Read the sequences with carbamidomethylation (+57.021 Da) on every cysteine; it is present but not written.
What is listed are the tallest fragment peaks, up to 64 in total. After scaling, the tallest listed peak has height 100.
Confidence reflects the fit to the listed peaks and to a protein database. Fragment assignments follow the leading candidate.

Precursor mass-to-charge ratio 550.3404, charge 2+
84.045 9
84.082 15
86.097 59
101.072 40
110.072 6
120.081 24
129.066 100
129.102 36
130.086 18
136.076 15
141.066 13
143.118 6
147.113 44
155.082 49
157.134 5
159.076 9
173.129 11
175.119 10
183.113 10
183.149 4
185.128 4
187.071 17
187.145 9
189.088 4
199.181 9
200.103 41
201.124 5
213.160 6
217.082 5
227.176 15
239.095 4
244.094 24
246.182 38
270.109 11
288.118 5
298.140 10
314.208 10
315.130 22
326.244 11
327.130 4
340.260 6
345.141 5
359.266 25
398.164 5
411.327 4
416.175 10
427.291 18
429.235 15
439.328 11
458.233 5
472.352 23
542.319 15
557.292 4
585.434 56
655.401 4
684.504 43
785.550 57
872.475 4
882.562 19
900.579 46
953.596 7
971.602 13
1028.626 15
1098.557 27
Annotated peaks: y1 (147.11) | y2 (246.18) | y3 (359.27) | y4 (472.35) | y5 (585.43) | y6 (684.50) | y7 (785.55) | y8 (900.58) | b2 (129.07) | b3 (200.10) | b4 (315.13) | b5 (416.18) | y1-H2O (129.10) | y1-NH3 (130.09) | y8-H2O (882.56) | y9-H2O (953.60) | b5-H2O (398.16) | a2 (101.07) | internal AD-CO (159.08) | internal TV-CO (173.13) | internal TV-H2O (183.11) | internal AD (187.07) | internal DT-CO (189.09) | internal LL-CO (199.18) | internal TV (201.12) | internal VL (213.16) | internal DT (217.08) | internal LL (227.18) | internal GAD (244.09) | internal ADT-H2O (270.11) | internal ADT (288.12) | internal TVL (314.21) | internal VLL (326.24) | internal LLI (340.26) | internal GADT (345.14) | internal TVLL (427.29) | internal DTVL (429.24) | internal VLLI (439.33) | Imm-K-NH3 (84.08) | Imm-L/I (86.10)
Call: AGADTVLLIVK (prob. 0.99)
Mods: none; Molecular formula: C50H90N12O15; Specificity: one end was not made by the enzyme

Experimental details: Material from Verticillium dahliae JR2 was analysed. Experimental condition: strain: JR2; material: mycelium; medium: simulated xylem medium; time: 2 days; extract: GFP pull-down eluate. Digestion of the proteins employed trypsin. Instrument used: Q Exactive HF. Where isotope peaks gave a fragment's charge, it was converted to its singly charged m/z.